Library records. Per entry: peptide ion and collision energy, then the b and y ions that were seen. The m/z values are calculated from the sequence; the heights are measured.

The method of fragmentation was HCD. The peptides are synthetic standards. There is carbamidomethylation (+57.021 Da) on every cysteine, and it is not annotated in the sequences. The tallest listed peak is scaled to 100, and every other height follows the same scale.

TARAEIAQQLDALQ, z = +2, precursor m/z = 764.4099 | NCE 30
147.0764 (100) [y1]
173.0921 (1) [b2]
260.1605 (51) [y2]
329.1932 (5) [b3]
331.1976 (5) [y3]
400.2303 (2) [b4]
421.2299 (16) [b8++]
446.2245 (5) [y4]
485.2592 (42) [b9++]
529.2729 (19) [b5]
541.8013 (17) [b10++]
559.3086 (4) [y5]
599.3148 (45) [b11++]
634.8333 (16) [b12++]
642.3569 (34) [b6]
687.3672 (4) [y6]
691.3754 (3) [b13++]
713.3940 (36) [b7]
841.4526 (45) [b8]
969.5112 (35) [b9]
1082.5953 (18) [b10]
1197.6222 (40) [b11]
1268.6593 (53) [b12]
1381.7434 (35) [b13]

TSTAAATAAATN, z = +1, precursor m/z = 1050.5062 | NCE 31
234.1084 (29) [y2]
432.2089 (39) [b5]
503.2460 (84) [b6]
604.2937 (47) [b7]
675.3308 (63) [b8]
746.3679 (100) [b9]
817.4050 (43) [b10]

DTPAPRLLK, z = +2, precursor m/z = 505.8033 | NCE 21
147.1128 (3) [y1]
217.0819 (11) [b2]
385.1718 (2) [b4]
397.7660 (100) [y7++]
448.2898 (30) [y8++]
626.4348 (9) [y5]
697.4719 (3) [y6]
794.5247 (25) [y7]
864.4938 (4) [b8]

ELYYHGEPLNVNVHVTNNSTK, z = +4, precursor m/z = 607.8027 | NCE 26
147.1128 (1) [y1]
225.1214 (6) [y4++]
243.1339 (3) [b2]
248.1605 (2) [y2]
450.7303 (7) [y8++]
500.2645 (3) [y9++]
512.9425 (45) [y14+++]
557.2860 (19) [y10++]
563.2784 (2) [y5]
606.8202 (24) [y11++]
620.6501 (13) [y17+++]
663.8417 (100) [y12++]
675.0046 (18) [y18+++]
720.3837 (16) [y13++]
729.3590 (43) [y19+++]
763.3945 (7) [y7]
767.0537 (4) [y20+++]
768.9101 (34) [y14++]
861.9421 (6) [y16++]
892.3835 (2) [b7]
900.4534 (10) [y8]
930.4716 (1) [y17++]
999.5218 (2) [y9]
1113.5647 (3) [y10]

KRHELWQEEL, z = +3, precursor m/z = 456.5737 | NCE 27
132.1019 (42) [y1]
261.1445 (2) [y2]
285.2033 (2) [b2]
332.6981 (2) [b5++]
422.2623 (1) [b3]
425.7378 (16) [b6++]
489.7670 (49) [b7++]
551.3049 (4) [b4]
554.2883 (95) [b8++]
618.8096 (100) [b9++]
664.3889 (8) [b5]
850.4683 (8) [b6]
978.5268 (2) [b7]

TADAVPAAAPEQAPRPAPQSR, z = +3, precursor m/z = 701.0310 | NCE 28
173.0921 (1) [b2]
288.1190 (4) [b3]
359.1561 (9) [b4]
458.2245 (5) [b5]
554.3045 (1) [y10++]
667.3522 (3) [y12++]
702.8707 (2) [y13++]
738.3893 (3) [y14++]
773.9079 (2) [y15++]
822.4343 (100) [y16++]
871.9684 (3) [y17++]
965.0005 (1) [y19++]

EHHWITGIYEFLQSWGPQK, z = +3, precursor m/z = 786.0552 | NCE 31
147.1128 (16) [y1]
267.1088 (11) [b2]
275.1714 (4) [y2]
372.2242 (48) [y3]
404.1677 (22) [b3]
429.2456 (100) [y4]
431.2037 (14) [b7++]
487.7458 (56) [b8++]
569.2775 (40) [b9++]
590.2470 (19) [b4]
615.3250 (46) [y5]
633.7988 (65) [b10++]
702.3569 (86) [y6]
707.3329 (28) [b11++]
763.8750 (9) [b12++]
804.3787 (11) [b6]
827.9042 (4) [b13++]
830.4155 (71) [y7]
861.4002 (30) [b7]
871.4203 (4) [b14++]
943.4996 (49) [y8]
974.4843 (55) [b8]
1090.5680 (38) [y9]
1137.5476 (12) [b9]
1219.6106 (17) [y10]
1266.5902 (26) [b10]
1382.6740 (8) [y11]
1413.6586 (9) [b11]

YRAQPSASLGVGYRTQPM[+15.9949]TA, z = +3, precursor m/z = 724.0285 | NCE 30
191.1026 (12) [y2]
352.1797 (3) [b6++]
431.2143 (7) [b8++]
435.1908 (29) [y4]
487.7563 (3) [b9++]
516.2671 (9) [b10++]
519.2674 (10) [b4]
565.8013 (4) [b11++]
594.3120 (2) [b12++]
703.3522 (4) [b6]
753.8942 (9) [b14++]
774.3893 (6) [b7]
804.4181 (8) [b15++]
820.3982 (2) [y7]
861.4213 (17) [b8]
868.4474 (100) [b16++]
974.5054 (6) [b9]
983.4615 (7) [y8]
990.4915 (20) [b18++]
1031.5269 (20) [b10]
1040.4829 (15) [y9]
1130.5953 (3) [b11]
1139.5514 (3) [y10]
1196.5729 (8) [y11]

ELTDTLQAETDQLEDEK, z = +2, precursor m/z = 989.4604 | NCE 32
147.1128 (9) [y1]
243.1339 (29) [b2]
276.1554 (19) [y2]
344.1816 (12) [b3]
391.1823 (25) [y3]
459.2086 (13) [b4]
520.2249 (30) [y4]
560.2562 (26) [b5]
633.3090 (25) [y5]
653.2939 (3) [y11++]
673.3403 (7) [b6]
761.3676 (24) [y6]
801.3989 (4) [b7]
872.4360 (5) [b8]
876.3945 (22) [y7]
977.4422 (42) [y8]
1106.4847 (52) [y9]
1177.5219 (100) [y10]
1305.5804 (42) [y11]
1418.6646 (25) [y12]
1519.7123 (12) [y13]
1634.7391 (10) [y14]
1735.7869 (6) [y15]

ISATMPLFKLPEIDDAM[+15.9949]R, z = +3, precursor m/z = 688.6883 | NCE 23
175.1190 (2) [y1]
201.1234 (13) [b2]
373.2082 (6) [b4]
481.7160 (17) [y8++]
504.2487 (12) [b5]
551.8201 (4) [b10++]
602.3055 (4) [y10++]
623.2454 (4) [y5]
675.8397 (4) [y11++]
736.3294 (4) [y6]
780.9081 (100) [y13++]
846.4284 (15) [y14++]
896.9523 (13) [y15++]
932.4708 (27) [y16++]
962.4247 (17) [y8]
975.9868 (21) [y17++]
989.5488 (4) [b9]
1102.6329 (4) [b10]